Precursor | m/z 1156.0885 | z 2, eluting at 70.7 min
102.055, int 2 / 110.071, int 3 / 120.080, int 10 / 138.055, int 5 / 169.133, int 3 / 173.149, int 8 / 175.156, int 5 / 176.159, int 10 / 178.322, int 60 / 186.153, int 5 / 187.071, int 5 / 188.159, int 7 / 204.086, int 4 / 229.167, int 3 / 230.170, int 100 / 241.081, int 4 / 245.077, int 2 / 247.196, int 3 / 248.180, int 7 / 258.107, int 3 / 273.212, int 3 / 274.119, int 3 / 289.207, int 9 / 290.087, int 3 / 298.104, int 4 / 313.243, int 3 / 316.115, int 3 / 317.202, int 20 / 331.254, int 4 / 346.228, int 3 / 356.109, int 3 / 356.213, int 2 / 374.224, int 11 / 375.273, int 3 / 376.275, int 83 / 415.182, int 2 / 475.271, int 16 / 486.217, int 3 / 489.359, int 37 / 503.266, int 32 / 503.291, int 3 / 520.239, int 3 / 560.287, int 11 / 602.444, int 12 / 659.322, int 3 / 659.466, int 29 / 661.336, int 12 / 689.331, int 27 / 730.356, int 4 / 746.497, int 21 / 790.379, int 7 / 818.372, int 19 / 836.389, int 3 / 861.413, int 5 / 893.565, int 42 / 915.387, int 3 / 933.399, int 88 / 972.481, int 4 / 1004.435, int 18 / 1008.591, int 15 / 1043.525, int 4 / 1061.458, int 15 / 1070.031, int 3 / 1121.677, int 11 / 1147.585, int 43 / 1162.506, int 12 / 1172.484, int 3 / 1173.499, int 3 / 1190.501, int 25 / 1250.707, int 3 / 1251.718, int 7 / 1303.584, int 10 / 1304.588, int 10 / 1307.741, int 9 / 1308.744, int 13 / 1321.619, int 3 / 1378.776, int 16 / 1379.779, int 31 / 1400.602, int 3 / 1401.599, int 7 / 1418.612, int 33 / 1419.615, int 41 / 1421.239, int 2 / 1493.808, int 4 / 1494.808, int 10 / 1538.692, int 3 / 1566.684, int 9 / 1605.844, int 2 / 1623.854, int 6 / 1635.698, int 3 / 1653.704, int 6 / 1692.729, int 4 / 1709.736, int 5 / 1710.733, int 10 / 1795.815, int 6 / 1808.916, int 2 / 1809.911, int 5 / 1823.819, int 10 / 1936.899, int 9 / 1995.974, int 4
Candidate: [+229.1629]-SGEGQ[+0.9840]EDAGELDFSGLLK[+229.1629] (confidence 99%)
Bonds covered: 17 of 17
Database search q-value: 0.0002
Organism: Mus musculus
Observed mass: 2310.162 Da
Peaks accounted for: 230.17: tag ion, 933.40: b7, 376.28: y1, 1147.59: parent-NH3^2+, 893.57: y6, 1419.62: b12 M+1, 489.36: y2, 1418.61: b12, 503.27: b3, 659.47: y4, 689.33: b5, 1190.50: b10, 746.50: y5, 317.20: b1, 818.37: b6, 1004.44: b8, 1378.78: y11, 475.27: a3, 1008.59: y7, 1061.46: b9, 1308.74: y10 M+1, 1162.51: a10, 602.44: y3, 661.34: a5, 1121.68: y8, 560.29: b4, 374.22: b2, 120.08: F immonium, 1304.59: b11 M+1, 1303.58: b11, 289.21: a1, 1307.74: y10, 790.38: a6, 1809.91: y15 M+1, 187.07: internal GE, 1709.74: b15, 1493.81: y12, 298.10: internal EGQ[+0.9840]-H2O, 1635.70: b14-NH3, 915.39: b7-H2O, 258.11: internal AGE, 1400.60: b12-H2O, 346.23: a2, 1172.48: b10-H2O, 316.12: internal EGQ[+0.9840], 245.08: internal ED, 1808.92: y15, 102.06: E immonium, 415.18: internal GELD, 356.21: b2-H2O

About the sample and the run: The sample under study is from Mus musculus. Sample details: strain: C57BL/6J; material: quadriceps muscle; extract: TiO2 phosphopeptide enrichment (acetyl-lysine flow-through); sex: female; mixed groups: young, aged, aged + Corylin, pooled reference. Enzymatic digestion was performed using trypsin. Instrument for these spectra: Orbitrap Fusion Lumos.